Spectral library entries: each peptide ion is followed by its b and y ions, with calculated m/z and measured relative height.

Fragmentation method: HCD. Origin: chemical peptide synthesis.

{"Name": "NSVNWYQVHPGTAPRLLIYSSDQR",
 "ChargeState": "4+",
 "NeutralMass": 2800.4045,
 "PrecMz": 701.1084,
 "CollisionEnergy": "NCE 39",
 "ions": [[175.119, 16, "y1"], [202.082, 17, "b2"], [301.151, 6, "b3"], [303.178, 100, "y2"], [418.204, 2, "y3"], [558.637, 1, "y15+++"], [604.323, 1, "y16+++"], [674.373, 4, "y11++"], [709.891, 2, "y12++"], [755.332, 5, "y6"], [760.415, 2, "y13++"], [788.926, 6, "y14++"], [837.452, 56, "y15++"], [867.450, 1, "y22+++"], [868.416, 4, "y7"], [905.982, 18, "y16++"], [955.516, 9, "y17++"], [981.500, 3, "y8"], [1019.545, 6, "y18++"], [1094.584, 3, "y9"], [1101.077, 6, "y19++"]]}

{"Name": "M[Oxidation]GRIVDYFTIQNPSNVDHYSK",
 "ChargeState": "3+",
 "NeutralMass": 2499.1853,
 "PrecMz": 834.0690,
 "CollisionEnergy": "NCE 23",
 "ions": [[234.145, 9, "y2"], [397.208, 7, "y3"], [426.208, 9, "b7++"], [499.742, 15, "b8++"], [523.749, 46, "y9++"], [534.267, 12, "y4"], [550.266, 42, "b9++"], [580.770, 27, "y10++"], [606.808, 10, "b10++"], [649.294, 10, "y5"], [670.837, 14, "b11++"], [688.345, 16, "b6"], [701.341, 13, "y12++"], [727.858, 31, "b12++"], [748.362, 15, "y6"], [825.400, 77, "y14++"], [851.408, 29, "b7"], [862.405, 8, "y7"], [949.437, 17, "y8"], [998.476, 40, "b8"], [1046.490, 100, "y9"], [1052.500, 10, "b18++"], [1099.524, 62, "b9"], [1160.533, 96, "y10"], [1212.608, 31, "b10"], [1288.592, 25, "y11"], [1340.667, 14, "b11"], [1454.710, 17, "b12"]]}

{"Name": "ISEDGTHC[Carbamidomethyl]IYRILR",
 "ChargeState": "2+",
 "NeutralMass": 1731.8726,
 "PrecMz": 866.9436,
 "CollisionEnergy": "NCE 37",
 "ions": [[175.119, 68, "y1"], [201.123, 6, "b2"], [288.203, 8, "y2"], [401.287, 11, "y3"], [565.816, 10, "y8++"], [616.340, 7, "y9++"], [644.851, 100, "y10++"], [666.804, 7, "b11++"], [702.364, 9, "y11++"], [810.402, 11, "y13++"]]}

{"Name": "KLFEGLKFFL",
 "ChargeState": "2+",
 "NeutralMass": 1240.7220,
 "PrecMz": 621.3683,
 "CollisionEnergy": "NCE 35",
 "ions": [[132.102, 15, "y1"], [242.186, 54, "b2"], [279.170, 100, "y2"], [389.255, 27, "b3"], [426.239, 7, "y3"], [482.287, 46, "b8++"], [518.297, 14, "b4"], [554.334, 58, "y4"], [555.821, 31, "b9++"], [575.319, 49, "b5"], [667.418, 7, "y5"], [688.403, 82, "b6"], [724.439, 31, "y6"], [816.498, 70, "b7"], [853.482, 19, "y7"], [963.566, 50, "b8"], [1000.550, 55, "y8"], [1110.635, 7, "b9"], [1113.634, 22, "y9"]]}

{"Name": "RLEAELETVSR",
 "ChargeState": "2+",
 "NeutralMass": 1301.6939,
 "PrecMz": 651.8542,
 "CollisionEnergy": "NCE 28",
 "ions": [[175.119, 69, "y1"], [399.235, 54, "b3"], [462.267, 76, "y4"], [599.315, 62, "b5"], [704.394, 58, "y6"], [712.399, 24, "b6"], [841.441, 100, "b7"], [904.473, 65, "y8"], [942.489, 63, "b8"], [1033.516, 26, "y9"], [1041.557, 54, "b9"], [1128.589, 59, "b10"], [1146.600, 83, "y10"]]}